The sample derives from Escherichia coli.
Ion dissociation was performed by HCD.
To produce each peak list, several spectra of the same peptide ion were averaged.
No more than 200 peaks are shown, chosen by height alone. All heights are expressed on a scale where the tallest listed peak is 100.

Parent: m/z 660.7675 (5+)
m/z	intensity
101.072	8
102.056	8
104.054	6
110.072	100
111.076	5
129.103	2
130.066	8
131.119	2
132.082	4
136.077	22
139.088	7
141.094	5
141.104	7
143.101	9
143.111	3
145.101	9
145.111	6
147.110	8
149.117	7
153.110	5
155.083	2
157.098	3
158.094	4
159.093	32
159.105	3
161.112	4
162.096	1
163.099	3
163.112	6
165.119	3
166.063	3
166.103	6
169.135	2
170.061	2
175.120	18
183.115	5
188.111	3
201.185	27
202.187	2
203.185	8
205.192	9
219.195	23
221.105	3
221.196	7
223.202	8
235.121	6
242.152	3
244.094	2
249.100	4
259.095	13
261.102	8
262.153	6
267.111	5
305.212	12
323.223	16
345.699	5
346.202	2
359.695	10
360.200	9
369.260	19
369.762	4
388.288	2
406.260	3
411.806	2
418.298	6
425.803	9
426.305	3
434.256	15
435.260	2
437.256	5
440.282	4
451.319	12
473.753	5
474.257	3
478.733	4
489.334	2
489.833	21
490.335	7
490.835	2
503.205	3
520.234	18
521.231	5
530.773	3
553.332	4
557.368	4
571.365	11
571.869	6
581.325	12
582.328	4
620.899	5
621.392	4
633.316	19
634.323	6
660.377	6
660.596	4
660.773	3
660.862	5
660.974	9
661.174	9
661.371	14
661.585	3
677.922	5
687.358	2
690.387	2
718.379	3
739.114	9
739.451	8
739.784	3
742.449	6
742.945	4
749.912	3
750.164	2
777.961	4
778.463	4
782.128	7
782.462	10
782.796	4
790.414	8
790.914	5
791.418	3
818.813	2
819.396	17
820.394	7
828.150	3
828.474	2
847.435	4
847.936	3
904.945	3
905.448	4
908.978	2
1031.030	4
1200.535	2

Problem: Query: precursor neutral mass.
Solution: 3298.801 Da. Working: subtract the proton mass 1.00728 from the m/z, then multiply by 5.

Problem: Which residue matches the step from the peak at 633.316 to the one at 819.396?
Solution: The gap comes to 186.080. The residue that fits is tryptophan (W), residue mass 186.079.

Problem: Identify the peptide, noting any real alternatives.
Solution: [+304.2054]-K[+304.2054]LQYVNEALK[+304.2054]DEHWIC[+57.0215]GQR [0.99]

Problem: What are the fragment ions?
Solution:
* 175.120 = y1
* 520.234 = y4
* 633.316 = y5
* 819.396 = y6
* 478.733 = y7^2
* 1200.535 = y9
* 908.978 = y12^2
* 369.260 = b1^2
* 425.803 = b2^2
* 489.833 = b3^2
* 571.365 = b4^2
* 620.899 = b5^2
* 677.922 = b6^2
* 742.449 = b7^2
* 777.961 = b8^2
* 739.114 = b11^3
* 782.128 = b12^3
* 158.094 = y1-NH3
* 503.205 = y4-NH3
* 660.773 = parent^5
* 242.152 = internal LQ
* 244.094 = internal NE
* 249.100 = internal EH-H2O
* 267.111 = internal EH
* 101.072 = immonium Q
* 102.056 = immonium E
* 110.072 = immonium H
* 136.077 = immonium Y
* 159.093 = immonium W
* 305.212 = cleaved tag
* 111.076 = immonium H 13C
* 369.762 = b1^2 13C
* 426.305 = b2^2 13C
* 490.335 = b3^2 13C
* 490.835 = b3^2 13C2
* 521.231 = y4 13C
* 571.869 = b4^2 13C
* 621.392 = b5^2 13C
* 634.323 = y5 13C
* 660.974 = parent^5 13C
* 661.174 = parent^5 13C2
* 661.371 = parent^5 13C3
* 739.451 = b11^3 13C
* 739.784 = b11^3 13C2
* 742.945 = b7^2 13C
* 778.463 = b8^2 13C
* 782.462 = b12^3 13C
* 782.796 = b12^3 13C2
* 820.394 = y6 13C

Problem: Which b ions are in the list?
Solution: b1, b2, b3, b4, b5, b6, b7, b8, b11 and b12.

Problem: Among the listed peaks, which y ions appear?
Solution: y1, y4, y5, y6, y7, y9 and y12.

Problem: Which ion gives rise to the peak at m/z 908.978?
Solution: m/z 908.978 is identified as y12^2, representing the last 12 residues (ALKDEHWICGQR), charge 2+.